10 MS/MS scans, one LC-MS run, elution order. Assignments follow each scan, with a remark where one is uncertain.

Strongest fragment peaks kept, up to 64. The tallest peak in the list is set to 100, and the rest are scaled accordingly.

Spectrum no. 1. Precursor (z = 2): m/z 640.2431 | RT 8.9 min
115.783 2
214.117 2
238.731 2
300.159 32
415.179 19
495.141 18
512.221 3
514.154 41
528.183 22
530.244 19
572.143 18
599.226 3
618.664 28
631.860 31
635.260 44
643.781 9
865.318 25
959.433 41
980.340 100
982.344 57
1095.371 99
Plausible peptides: {"ALDDDDEDESR": "moderate"}
Peak assignments: y(5)+ at 635.260, y(7)+ at 865.318, y(8)+ at 980.340, y(9)+ at 1095.371, b(3)+ at 300.159, b(4)+ at 415.179

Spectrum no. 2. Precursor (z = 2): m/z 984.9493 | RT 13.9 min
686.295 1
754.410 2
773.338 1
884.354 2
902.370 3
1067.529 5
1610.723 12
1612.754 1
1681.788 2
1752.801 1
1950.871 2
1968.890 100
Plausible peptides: {"ESAAPETSEPSEPAAEPAAK": "strong"}
Chemical formula: C82H129N21O35 | Error: -6.1 ppm | Explained intensity: 98% | Protein match: Uncharacterized protein (PDIGIT_LOCUS7175, A0A9W4UFV2) | Protein positions: 1260-1279
Peak assignments: y(8)+ at 754.410, y(11)+ at 1067.529, y(16)+ at 1610.723, y(17)+ at 1681.788, y(18)+ at 1752.801, b(7)+ at 686.295, b(8)+ at 773.338, b(9)+ at 902.370, b(9)-H2O+ at 884.354, precursor+ at 1968.890

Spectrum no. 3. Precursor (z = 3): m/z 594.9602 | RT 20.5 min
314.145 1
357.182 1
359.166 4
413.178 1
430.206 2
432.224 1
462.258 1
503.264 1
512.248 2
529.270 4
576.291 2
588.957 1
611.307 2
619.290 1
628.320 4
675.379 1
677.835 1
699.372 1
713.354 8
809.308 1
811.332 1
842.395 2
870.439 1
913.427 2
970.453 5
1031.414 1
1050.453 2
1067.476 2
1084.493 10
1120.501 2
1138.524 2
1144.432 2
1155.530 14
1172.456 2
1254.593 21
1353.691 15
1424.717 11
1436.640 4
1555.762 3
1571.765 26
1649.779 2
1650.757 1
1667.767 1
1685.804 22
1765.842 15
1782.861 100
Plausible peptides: {"PNFAVVANGAEHNDLSK": "very strong"}
Chemical formula: C77H119N23O26 | Error: -6.1 ppm | Explained intensity: 82% | Protein match: Cytochrome b-c1 complex subunit 2, mitochondrial (PDIGIT_LOCUS4020, A0A9W4U9T1) | Protein positions: 216-232
Peak assignments: y(4)+ at 462.258, y(5)+ at 576.291, y(6)+ at 713.354, y(6)++ at 357.182, y(7)+ at 842.395, y(8)+ at 913.427, y(9)+ at 970.453, y(10)+ at 1084.493, y(11)+ at 1155.530, y(12)+ at 1254.593, y(14)+ at 1424.717, y(15)+ at 1571.765, y(16)+ at 1685.804, b(3)+ at 359.166, b(4)+ at 430.206, b(5)+ at 529.270, b(7)+ at 699.372, b(9)+ at 870.439, b(14)+ at 1436.640, y(10)-NH3+ at 1067.476, y(11)-NH3+ at 1138.524, y(12)-NH3++ at 619.290, y(16)-H2O+ at 1667.767, b(4)-NH3+ at 413.178, b(5)-NH3+ at 512.248, b(6)-NH3+ at 611.307, precursor-H2O+++ at 588.957, precursor+ at 1782.861, internal-ANGA at 314.145, internal-NFAV at 432.224

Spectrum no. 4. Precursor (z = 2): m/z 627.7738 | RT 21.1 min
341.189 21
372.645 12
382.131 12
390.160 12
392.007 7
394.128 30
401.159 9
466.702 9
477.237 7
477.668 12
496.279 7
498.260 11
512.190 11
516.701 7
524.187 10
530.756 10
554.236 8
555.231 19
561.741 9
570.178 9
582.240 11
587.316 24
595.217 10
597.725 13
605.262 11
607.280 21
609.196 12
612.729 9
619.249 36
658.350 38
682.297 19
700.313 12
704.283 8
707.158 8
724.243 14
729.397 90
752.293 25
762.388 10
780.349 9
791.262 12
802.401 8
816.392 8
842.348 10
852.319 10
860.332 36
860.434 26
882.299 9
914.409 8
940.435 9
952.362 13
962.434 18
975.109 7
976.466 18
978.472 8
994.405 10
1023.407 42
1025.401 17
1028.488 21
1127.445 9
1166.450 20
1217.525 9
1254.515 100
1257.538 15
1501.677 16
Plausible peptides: {"DYDMAANAVAGR as its M+1 isotope": "moderate"}
Peak assignments: y(6)+ at 587.316, y(7)+ at 658.350, y(8)+ at 729.397, y(9)+ at 860.434, b(3)+ at 394.128, b(8)+ at 852.319

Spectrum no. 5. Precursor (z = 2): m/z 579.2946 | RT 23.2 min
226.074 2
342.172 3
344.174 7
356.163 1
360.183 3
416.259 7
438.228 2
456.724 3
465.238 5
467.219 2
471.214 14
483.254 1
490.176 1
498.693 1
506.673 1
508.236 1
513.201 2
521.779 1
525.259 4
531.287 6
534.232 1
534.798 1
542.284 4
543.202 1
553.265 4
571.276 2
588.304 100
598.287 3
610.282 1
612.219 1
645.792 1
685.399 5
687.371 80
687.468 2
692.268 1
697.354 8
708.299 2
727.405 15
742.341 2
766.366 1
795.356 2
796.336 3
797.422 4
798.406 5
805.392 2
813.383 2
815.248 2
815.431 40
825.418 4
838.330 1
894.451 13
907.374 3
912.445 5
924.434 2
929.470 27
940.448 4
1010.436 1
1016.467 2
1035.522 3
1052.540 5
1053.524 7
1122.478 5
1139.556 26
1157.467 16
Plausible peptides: {"N(+0.98)LNQVQPSEK": "moderate", "NLNQVQPSEK as its M+1 isotope": "very weak"}
Either deamidation, or the instrument picked a heavier isotope.
Protein match: Uncharacterized protein (PDIGIT_LOCUS6655, A0A9W4XUR3) | Protein positions: 879-888
Peak assignments, taking the likeliest candidate: y(5)+ at 588.304, y(6)+ at 687.371, y(7)+ at 815.431, y(8)+ at 929.470, y(8)++ at 465.238, y(9)++ at 521.779, b(4)+ at 471.214, y(5)-NH3+ at 571.276, y(7)-H2O+ at 797.422, y(7)-NH3+ at 798.406, y(8)-NH3+ at 912.445, y(8)-NH3++ at 456.724, b(5)-NH3+ at 553.265

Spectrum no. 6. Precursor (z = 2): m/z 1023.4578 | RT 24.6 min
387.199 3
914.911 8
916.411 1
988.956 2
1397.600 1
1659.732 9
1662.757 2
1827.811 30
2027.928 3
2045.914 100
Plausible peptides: {"AFPAPETDGGSAAIEEGSDPK": "weak"}
Peak assignments: y(17)+ at 1659.732, y(19)+ at 1827.811, b(4)+ at 387.199

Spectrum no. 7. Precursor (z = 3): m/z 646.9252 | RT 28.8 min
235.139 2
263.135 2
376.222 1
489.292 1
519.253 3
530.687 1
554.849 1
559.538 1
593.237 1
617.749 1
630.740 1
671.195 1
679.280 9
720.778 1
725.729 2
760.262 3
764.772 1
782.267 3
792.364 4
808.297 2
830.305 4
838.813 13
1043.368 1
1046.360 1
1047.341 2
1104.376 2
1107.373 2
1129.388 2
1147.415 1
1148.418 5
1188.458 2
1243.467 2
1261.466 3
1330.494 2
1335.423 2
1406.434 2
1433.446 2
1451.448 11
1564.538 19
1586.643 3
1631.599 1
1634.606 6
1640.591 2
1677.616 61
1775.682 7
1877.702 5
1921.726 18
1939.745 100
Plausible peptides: {"YVLLDC(+57.02)DNTLC(+57.02)QSER plus an iron(III) ion in place of three protons (+52.911 Da), site not determined": "strong"}
Protein match: Uncharacterized protein (PDIGIT_LOCUS5630, A0A9W4UBG9) | Protein positions: 6-20
Peak assignments: y(4)+ at 519.253, y(5)+ at 679.280, y(6)+ at 792.364, y(10)+ at 1335.423, y(11)++ at 725.729, y(12)++ at 782.267, y(13)++ at 838.813, y(14)+ at 1775.682, b(2)+ at 263.135, b(3)+ at 376.222, y(13)-NH3++ at 830.305, b(9)-H2O+ at 1129.388

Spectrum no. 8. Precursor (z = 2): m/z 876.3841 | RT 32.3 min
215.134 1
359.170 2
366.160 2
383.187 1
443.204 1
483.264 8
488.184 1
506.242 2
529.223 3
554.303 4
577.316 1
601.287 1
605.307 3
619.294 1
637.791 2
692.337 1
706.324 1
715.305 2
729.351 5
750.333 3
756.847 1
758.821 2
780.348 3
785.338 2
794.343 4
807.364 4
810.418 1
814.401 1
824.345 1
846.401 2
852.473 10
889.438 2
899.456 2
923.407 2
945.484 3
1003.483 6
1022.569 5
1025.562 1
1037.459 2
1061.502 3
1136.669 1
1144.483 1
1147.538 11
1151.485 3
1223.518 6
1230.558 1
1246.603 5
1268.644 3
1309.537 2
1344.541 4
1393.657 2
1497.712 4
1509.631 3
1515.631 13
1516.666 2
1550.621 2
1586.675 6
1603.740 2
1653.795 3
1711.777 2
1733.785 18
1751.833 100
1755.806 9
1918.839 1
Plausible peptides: {"LEAESAGGNHAWYEAF": "strong"}
Chemical formula: C79H106N20O26 | Error: -2.9 ppm | Explained intensity: 16% | Protein match: Major facilitator superfamily (MFS) profile domain-containing protein (PDIGIT_LOCUS10525, A0A9W4XMV5) | Protein positions: 279-294
Peak assignments: y(3)+ at 366.160, y(4)+ at 529.223, y(5)+ at 715.305, y(7)+ at 923.407, y(10)+ at 1151.485, y(12)+ at 1309.537, y(14)+ at 1509.631, b(4)+ at 443.204, b(6)+ at 601.287, b(11)+ at 1037.459, b(12)+ at 1223.518, b(14)+ at 1515.631, b(15)+ at 1586.675, b(15)-NH3++ at 785.338, a(2)+ at 215.134

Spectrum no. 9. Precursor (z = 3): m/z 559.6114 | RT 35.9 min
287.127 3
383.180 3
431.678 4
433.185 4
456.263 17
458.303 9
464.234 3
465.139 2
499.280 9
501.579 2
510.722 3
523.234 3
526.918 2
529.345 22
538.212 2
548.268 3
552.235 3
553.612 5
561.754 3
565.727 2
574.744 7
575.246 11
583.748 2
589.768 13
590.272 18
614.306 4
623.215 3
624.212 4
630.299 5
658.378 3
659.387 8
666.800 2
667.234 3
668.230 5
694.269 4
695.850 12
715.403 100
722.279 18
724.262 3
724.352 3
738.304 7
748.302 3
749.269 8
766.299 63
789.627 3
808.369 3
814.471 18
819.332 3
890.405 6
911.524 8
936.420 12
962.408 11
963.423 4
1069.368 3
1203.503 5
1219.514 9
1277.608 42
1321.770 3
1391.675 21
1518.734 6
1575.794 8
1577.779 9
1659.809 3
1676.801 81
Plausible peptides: {"TGQIVDVPVGEALLGR and an iron(III) ion in place of three protons (+52.911 Da), position not fixed by the fragments": "strong"}
Protein match: ATP synthase subunit alpha (PDIGIT_LOCUS2153, A0A9W4U388) | Protein positions: 135-150
Peak assignments: y(4)+ at 458.303, y(5)+ at 529.345, y(6)+ at 658.378, y(7)+ at 715.403, y(8)+ at 814.471, y(9)+ at 911.524, y(9)++ at 456.263, y(11)++ at 589.768, y(12)+ at 1277.608, y(13)++ at 695.850, y(13)+++ at 464.234, y(14)+ at 1518.734, y(15)+ at 1575.794, b(5)+ at 499.280, b(6)+ at 667.234, b(7)+ at 766.299, b(9)+ at 962.408, b(12)+ at 1219.514, y(12)-H2O++ at 630.299, b(7)-NH3+ at 749.269, precursor-H2O+++ at 553.612, precursor+ at 1676.801, y(11)++ M+1 at 590.272

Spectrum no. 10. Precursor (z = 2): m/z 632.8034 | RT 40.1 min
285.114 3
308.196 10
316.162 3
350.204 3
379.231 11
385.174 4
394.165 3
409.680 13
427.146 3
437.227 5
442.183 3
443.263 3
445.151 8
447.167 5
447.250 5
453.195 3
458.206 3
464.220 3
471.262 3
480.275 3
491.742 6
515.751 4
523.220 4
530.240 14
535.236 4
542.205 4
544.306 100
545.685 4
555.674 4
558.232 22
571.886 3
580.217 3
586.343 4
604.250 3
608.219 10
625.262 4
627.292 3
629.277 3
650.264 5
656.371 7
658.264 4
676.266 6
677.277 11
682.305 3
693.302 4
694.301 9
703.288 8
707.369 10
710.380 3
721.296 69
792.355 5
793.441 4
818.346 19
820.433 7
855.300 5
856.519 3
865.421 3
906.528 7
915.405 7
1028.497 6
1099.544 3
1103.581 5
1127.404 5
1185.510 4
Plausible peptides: {"EEDALYPPIAF": "very strong"}
Chemical formula: C60H85N11O19 | Error: -8.0 ppm | Explained intensity: 58% | Protein match: Peptidase M20 dimerisation domain-containing protein (PDIGIT_LOCUS6745, A0A9W4XUT8) | Protein positions: 370-380
Peak assignments: y(3)+ at 350.204, y(4)+ at 447.250, y(5)+ at 544.306, y(6)+ at 707.369, b(4)+ at 445.151, b(5)+ at 558.232, b(6)+ at 721.296, b(7)+ at 818.346, b(8)+ at 915.405, b(9)+ at 1028.497, b(4)-H2O+ at 427.146, b(6)-H2O+ at 703.288, a(5)+ at 530.240, a(6)+ at 693.302, internal-PPI at 308.196, internal-PPIA at 379.231

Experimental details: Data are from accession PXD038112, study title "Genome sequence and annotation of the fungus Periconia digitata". The material is from Periconia digitata. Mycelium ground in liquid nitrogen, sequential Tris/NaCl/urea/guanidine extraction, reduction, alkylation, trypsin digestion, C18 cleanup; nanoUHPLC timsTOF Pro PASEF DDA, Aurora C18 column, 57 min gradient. Sample details: strain: Y3 (CNCM I-4278); material: mycelium. For digestion, trypsin was used. Note that the instrument was timsTOF Pro.